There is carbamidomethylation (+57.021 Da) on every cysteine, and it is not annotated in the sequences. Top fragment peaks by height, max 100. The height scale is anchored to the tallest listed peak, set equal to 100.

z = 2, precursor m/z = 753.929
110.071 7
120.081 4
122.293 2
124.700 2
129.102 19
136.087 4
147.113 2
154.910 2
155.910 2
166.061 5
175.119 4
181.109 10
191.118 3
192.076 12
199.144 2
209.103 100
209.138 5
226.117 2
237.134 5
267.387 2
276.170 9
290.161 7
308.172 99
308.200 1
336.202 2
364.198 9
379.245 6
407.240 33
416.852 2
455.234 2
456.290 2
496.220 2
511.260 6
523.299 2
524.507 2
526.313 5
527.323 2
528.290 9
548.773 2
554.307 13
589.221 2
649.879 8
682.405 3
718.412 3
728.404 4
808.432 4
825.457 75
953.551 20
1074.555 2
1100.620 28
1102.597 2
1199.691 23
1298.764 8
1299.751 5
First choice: AHVVFKPSLPQQR - 99%
Modifications: none
Chemical formula: C69H111N21O17
Cleavages seen: 9 of 12
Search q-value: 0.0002
Protein: Inter-alpha-trypsin inhibitor heavy chain H2 (LOC106576198, A0A1S3N022)
Protein positions: 238-250
Taxon: Salmo salar
Measured neutral mass: 1505.843 Da
Order not shown by the fragments: S8-L9, P10-Q12
What each peak is:
175.12 y1
528.29 y4
728.40 y6
825.46 y7
953.55 y8
1100.62 y9
1199.69 y10
1298.76 y11
649.88 y11++
718.41 y12++
209.10 b2
308.17 b3
407.24 b4
554.31 b5
682.41 b6
511.26 y4-NH3
808.43 y7-NH3
290.16 b3-H2O
181.11 a2
379.25 a4
526.31 a5
199.14 int(VV)
209.14 int(HV-CO)
226.12 int(PQ)
237.13 int(HV)
276.17 int(FK)
336.20 int(HVV)
110.07 immonium H
120.08 immonium F

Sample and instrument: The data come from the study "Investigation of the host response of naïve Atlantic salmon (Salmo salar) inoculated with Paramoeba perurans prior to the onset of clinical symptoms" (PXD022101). This one is from Salmo salar. Sample conditions: material: blood serum. The proteins were cleaved with trypsin. Acquisition: HCD on Q Exactive.